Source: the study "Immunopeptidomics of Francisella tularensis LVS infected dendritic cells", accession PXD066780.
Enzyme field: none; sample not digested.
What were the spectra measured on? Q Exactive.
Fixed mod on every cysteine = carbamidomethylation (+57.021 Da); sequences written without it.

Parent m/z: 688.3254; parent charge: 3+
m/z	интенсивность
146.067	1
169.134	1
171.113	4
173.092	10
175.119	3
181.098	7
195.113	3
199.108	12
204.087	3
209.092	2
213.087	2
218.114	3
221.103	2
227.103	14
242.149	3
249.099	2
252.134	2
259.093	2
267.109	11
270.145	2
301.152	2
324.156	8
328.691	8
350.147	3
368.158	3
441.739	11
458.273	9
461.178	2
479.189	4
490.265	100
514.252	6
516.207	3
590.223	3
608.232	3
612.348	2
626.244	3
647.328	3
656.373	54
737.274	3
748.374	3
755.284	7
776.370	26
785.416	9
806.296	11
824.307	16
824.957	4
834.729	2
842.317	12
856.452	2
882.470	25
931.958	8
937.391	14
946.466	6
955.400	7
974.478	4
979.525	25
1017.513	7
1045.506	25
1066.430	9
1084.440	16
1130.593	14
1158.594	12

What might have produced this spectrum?
EHTEEESLEPPEPTPSVR, probability 0.99

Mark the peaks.
171.11 → PT-CO internal
175.12 → y1
181.10 → PT-H2O internal
195.11 → PP internal
199.11 → PT internal
209.09 → EP-H2O internal
227.10 → EP internal
259.09 → EE internal
267.11 → b2
324.16 → EPP internal
328.69 → y6++
350.15 → b3-H2O
368.16 → b3
441.74 → y8++
458.27 → y4
479.19 → b4-H2O
490.27 → y9++
608.23 → b5-H2O
626.24 → b5
656.37 → y6
737.27 → b6-H2O
755.28 → b6
785.42 → y7
824.31 → b7-H2O
842.32 → b7
882.47 → y8
937.39 → b8-H2O
955.40 → b8
979.53 → y9
1066.43 → b9-H2O
1084.44 → b9

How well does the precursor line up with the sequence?
The calculated m/z equals 688.3236; accordingly, the error equals +2.6 ppm.

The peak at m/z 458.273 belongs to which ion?
The peak at m/z 458.273 is y4: the last 4 residues (PSVR), charge 1+.

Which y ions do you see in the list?
y1, y4, y6, y7, y8 and y9.